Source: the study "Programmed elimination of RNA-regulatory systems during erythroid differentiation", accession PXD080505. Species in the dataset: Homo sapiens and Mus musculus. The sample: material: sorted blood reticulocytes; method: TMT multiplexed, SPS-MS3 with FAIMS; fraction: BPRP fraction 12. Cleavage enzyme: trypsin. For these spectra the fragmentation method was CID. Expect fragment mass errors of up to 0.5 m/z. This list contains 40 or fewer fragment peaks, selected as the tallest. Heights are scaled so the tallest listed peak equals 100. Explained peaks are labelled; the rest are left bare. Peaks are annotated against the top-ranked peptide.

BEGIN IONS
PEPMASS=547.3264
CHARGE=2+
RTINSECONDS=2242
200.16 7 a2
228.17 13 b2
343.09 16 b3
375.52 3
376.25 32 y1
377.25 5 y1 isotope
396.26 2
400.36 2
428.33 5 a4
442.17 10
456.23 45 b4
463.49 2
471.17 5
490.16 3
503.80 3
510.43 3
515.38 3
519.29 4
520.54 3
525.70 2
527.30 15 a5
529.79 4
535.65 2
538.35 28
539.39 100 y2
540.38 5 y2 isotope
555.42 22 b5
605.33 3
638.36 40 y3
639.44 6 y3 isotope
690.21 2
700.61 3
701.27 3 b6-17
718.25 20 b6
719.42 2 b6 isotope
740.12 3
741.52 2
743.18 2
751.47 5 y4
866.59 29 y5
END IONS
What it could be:
  NIDLVYK(tmt), 99%
Monoisotopic mass: 1092.6382 Da; Matched intensity: 80%; Bonds covered: 5 of 6; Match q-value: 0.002; Order not shown by the fragments: N1-I2